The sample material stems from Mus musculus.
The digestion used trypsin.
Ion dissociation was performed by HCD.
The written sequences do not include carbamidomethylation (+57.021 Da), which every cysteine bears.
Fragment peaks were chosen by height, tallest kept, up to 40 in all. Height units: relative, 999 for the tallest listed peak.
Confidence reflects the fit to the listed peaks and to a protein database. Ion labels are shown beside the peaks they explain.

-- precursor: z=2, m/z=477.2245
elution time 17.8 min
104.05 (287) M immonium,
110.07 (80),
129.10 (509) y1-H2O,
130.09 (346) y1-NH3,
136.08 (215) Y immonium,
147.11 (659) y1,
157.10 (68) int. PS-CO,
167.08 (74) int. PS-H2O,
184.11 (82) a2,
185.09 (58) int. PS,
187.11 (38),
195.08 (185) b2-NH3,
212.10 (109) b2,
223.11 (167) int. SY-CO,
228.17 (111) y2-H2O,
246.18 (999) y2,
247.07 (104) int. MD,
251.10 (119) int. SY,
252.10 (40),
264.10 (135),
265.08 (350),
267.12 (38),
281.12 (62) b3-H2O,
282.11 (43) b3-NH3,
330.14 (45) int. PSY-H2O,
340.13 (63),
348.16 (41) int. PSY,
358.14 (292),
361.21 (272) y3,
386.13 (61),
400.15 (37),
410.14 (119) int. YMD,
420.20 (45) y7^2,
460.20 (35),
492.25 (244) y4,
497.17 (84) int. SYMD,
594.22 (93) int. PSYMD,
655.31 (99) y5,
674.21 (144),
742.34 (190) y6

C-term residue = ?
Lysine (K)

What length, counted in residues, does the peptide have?
8 residues in total.

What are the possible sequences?
NPSYMDVK
Probability: 99%